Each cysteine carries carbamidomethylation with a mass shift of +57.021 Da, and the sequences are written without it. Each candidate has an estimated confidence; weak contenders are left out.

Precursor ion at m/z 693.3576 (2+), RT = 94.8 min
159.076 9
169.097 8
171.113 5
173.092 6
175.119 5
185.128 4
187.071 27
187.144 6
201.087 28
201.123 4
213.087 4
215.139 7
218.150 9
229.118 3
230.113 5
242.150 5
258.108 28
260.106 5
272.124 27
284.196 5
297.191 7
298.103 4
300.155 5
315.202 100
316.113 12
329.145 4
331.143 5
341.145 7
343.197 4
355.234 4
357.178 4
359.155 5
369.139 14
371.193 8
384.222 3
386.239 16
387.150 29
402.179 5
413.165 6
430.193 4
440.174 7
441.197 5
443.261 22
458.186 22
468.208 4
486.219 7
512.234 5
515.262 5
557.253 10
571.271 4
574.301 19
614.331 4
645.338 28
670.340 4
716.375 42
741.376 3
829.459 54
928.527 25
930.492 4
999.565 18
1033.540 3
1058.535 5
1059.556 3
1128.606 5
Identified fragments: a2 (159.076) | internal-AP (169.097) | internal-AV (171.113) | internal-AE-CO (173.092) | internal-LA (185.128) | b2 (187.071) | internal-AE (201.087) | y2-NH3 (201.123) | y2 (218.150) | a3 (230.113) | b3 (258.108) | internal-AMG (260.106) | internal-AEA (272.124) | internal-AVL (284.196) | y3-H2O (297.191) | internal-DAE-H2O (298.103) | internal-EAV (300.155) | y3 (315.202) | internal-DAE (316.113) | internal-AAMG (331.143) | internal-AVLA (355.234) | a4 (359.155) | b4-H2O (369.139) | internal-AEAV (371.193) | y4 (386.239) | b4 (387.150) | a5 (430.193) | b5-H2O (440.174) | y5 (443.261) | b5 (458.186) | b6 (557.253) | y6 (574.301) | y7 (645.338) | b7 (670.340) | y8 (716.375) | b8 (741.376) | y9 (829.459) | y10 (928.527) | y11 (999.565) | y12 (1128.606)
Best hit: ADAEAVLAAMGAPAK, very high, 99%
Mods: none
Precursor mass error: -1.0 ppm
Bonds covered: 12 of 14
From protein: Phenylalanine--tRNA ligase beta subunit (pheT, Q5LMS3)
Protein positions: 617-631
Species: Ruegeria pomeroyi
Measured neutral mass: 1384.701 Da
Order taken from the database: A1-D2, A14-K15

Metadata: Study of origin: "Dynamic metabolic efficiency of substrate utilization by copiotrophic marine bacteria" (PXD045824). The study's record names Alteromonas macleodii and Ruegeria pomeroyi DSS-3. Two copiotrophic marine bacteria, Ruegeria pomeroyi DSS-3 and Alteromonas macleodii MIT1002, were grown in batch culture on glucose, acetate, or both at equal carbon equivalents. Growth, uptake, respiration and gene and protein expression were followed through the growth cycle to understand determinants of bacterial growth and carbon use efficiency. Proteomes of biological triplicates were measured by label-free LC-MS/MS. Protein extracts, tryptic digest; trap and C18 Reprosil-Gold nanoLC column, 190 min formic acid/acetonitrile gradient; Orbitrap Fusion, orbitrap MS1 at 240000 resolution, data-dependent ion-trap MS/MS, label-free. Sample details: strain: DSS-3; material: cells; medium: glucose + acetate. The digest was prepared with trypsin. Instrument | Orbitrap Fusion.